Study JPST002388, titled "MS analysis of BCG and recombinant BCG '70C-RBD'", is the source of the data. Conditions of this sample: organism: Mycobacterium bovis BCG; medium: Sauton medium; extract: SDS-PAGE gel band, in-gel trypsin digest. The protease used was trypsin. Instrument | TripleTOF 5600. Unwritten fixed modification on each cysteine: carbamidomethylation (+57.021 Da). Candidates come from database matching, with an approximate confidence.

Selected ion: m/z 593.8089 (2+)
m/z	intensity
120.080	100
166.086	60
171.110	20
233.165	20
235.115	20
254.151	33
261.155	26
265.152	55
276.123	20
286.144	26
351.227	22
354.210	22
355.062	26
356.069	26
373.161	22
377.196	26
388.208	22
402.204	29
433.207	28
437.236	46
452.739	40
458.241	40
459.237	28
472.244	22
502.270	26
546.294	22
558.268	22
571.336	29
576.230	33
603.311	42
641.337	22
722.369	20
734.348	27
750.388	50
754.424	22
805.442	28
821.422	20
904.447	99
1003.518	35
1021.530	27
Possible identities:
1. VADFLGFATVF, 99%
PTMs: none
Molecular formula: C59H83N11O15
Theoretical neutral mass: 1185.6070 Da
Explained intensity: 55%
Backbone bonds with an ion: 9 of 10
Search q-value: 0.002
Measured neutral mass: 1185.603 Da
Cleavage: one end was not made by the enzyme
Fragment annotation: 120.080 -> immonium F; 904.447 -> b9-H2O; 166.086 -> y1; 265.152 -> y2; 750.388 -> b7; 437.236 -> y4; 603.311 -> b6; 1003.518 -> b10-H2O; 433.207 -> b4; 1021.530 -> b10; 261.155 -> internal FL; 286.144 -> b3; 546.294 -> b5; 641.337 -> y6; 754.424 -> y7; 171.110 -> b2; 233.165 -> internal FL-CO; 821.422 -> b8